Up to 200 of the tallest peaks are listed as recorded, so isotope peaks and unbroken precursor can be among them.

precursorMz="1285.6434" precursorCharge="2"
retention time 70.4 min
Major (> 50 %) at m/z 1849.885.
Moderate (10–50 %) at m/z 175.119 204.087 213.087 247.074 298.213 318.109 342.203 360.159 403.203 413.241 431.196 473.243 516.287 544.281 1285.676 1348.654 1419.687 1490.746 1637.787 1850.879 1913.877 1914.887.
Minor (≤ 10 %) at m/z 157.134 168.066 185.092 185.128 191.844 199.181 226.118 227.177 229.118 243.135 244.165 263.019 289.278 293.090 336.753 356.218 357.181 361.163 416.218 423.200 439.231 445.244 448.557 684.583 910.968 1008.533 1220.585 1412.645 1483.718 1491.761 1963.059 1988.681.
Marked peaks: 1849.885 (y17-CH4SO+) | 1850.879 (y17-CH4SO+ iso1) | 360.159 (b3+) | 431.196 (internal-PDFA) | 1913.877 (y17+) | 544.281 (b5+) | 413.241 (internal-DLIA) | 342.203 (internal-DLI) | 1914.887 (y17+ iso1) | 473.243 (b4+) | 516.287 (a5+) | 247.074 (b2+) | 1490.746 (y14-CH4SO+) | 175.119 (y1+) | 298.213 (internal-LIA) | 1008.533 (y8+) | 1491.761 (y14-CH4SO+ iso1) | 439.231 (y3+) | 1412.645 (y12+) | 1483.718 (y13+) | 361.163 (b3+ iso1)
Rank 1: MDLIAIPDFAAGAM(+15.99)ENWGLVTYR
Match probability: 0.90
Modified residues: oxidation on M14 | Molecular formula: C116H176N28O34S2 | Monoisotopic mass: 2569.2345 Da | Cleavages seen: 10 of 22 | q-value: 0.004 | Observed mass: 2569.272 Da | Order not shown by the fragments: M1-D2, P7-A10, G12-E15, N16-V20, T21-Y22

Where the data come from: Conditions of this sample: organism: Pseudodiploria strigosa; material: coral nubbin (tissue with skeleton). Digestion enzyme: trypsin. Recorded on Orbitrap Fusion Lumos.